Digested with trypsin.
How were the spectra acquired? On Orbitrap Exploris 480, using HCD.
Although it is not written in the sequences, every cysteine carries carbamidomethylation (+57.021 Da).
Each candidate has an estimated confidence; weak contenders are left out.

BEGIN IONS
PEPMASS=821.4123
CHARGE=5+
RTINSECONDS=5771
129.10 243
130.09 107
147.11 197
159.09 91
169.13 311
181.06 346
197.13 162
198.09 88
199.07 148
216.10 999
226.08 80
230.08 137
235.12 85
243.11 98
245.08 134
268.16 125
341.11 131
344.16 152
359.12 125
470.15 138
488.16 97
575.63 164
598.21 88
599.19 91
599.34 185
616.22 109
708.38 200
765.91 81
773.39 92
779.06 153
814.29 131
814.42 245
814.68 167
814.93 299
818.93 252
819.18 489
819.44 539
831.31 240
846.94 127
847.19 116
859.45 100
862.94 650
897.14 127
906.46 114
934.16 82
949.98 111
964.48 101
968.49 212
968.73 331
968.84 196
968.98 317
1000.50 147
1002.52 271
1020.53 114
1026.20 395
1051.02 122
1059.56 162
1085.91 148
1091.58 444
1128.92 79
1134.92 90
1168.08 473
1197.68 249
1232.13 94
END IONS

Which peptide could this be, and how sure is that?
SQQNDEEPVATSQLLKPHTTSSPPDMSPFFLRQYVK
Match confidence: 99%

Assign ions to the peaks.
129.10 = y1-H2O, 130.09 = y1-NH3, 147.11 = y1, 169.13 = internal-PV-CO, 197.13 = internal-PV, 198.09 = b2-H2O, 199.07 = b2-NH3, 216.10 = b2, 230.08 = internal-ND, 235.12 = internal-PH, 243.11 = internal-QN, 245.08 = internal-DE, 268.16 = internal-PVA, 341.11 = internal-NDE-H2O, 344.16 = b3, 359.12 = internal-NDE, 488.16 = internal-NDEE, 575.63 = y14(3+), 599.34 = y9(2+), 708.38 = y11(2+), 779.06 = y20(3+), 814.29 = b7-NH3, 814.42 = y13(2+), 814.93 = y13(2+) iso1, 831.31 = b7, 859.45 = y22(3+), 862.94 = y14(2+), 897.14 = y23(3+), 906.46 = y15(2+), 949.98 = y16(2+), 968.84 = y25(3+), 1000.50 = y17(2+), 1002.52 = y26(3+), 1026.20 = y27(3+), 1051.02 = y18(2+), 1091.58 = y29(3+), 1168.08 = y20(2+), 1197.68 = y9, 1232.13 = y21(2+)

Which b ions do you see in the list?
b2, b3 and b7.

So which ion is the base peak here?
That peak, m/z 216.10, is b2: the first 2 residues (SQ), charge 1+.

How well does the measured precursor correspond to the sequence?
The calculated m/z is 821.4094, so the error is +3.5 ppm.